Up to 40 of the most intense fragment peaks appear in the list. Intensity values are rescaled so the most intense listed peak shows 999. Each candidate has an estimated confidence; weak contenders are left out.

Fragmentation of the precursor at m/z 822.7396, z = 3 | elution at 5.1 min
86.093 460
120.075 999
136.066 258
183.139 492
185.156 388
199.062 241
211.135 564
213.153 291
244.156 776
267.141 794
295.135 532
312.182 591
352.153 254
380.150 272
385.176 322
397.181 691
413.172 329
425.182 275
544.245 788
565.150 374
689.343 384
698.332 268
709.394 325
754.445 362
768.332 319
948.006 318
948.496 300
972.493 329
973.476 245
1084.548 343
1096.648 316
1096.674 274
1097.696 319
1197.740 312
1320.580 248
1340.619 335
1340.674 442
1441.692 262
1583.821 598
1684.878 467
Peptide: FFGGYPITPSSDIMHAMSVALPK
Confidence in the match: 0.60
Ion assignments:
86.093 460 n/a
120.075 999 n/a
136.066 258 n/a
183.139 492 n/a
185.156 388 n/a
199.062 241 n/a
211.135 564 n/a
213.153 291 n/a
244.156 776 n/a
267.141 794 n/a
295.135 532 n/a
312.182 591 n/a
352.153 254 n/a
380.150 272 n/a
385.176 322 n/a
397.181 691 n/a
413.172 329 n/a
425.182 275 n/a
544.245 788 n/a
565.150 374 n/a
689.343 384 n/a
698.332 268 n/a
709.394 325 n/a
754.445 362 n/a
768.332 319 n/a
948.006 318 y18++
948.496 300 n/a
972.493 329 n/a
973.476 245 n/a
1084.548 343 y10+
1096.648 316 n/a
1096.674 274 n/a
1097.696 319 n/a
1197.740 312 n/a
1320.580 248 n/a
1340.619 335 n/a
1340.674 442 n/a
1441.692 262 n/a
1583.821 598 y15+
1684.878 467 n/a

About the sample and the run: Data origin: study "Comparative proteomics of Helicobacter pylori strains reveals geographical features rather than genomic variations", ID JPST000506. The sample: organism: Helicobacter pylori. Protease used: trypsin.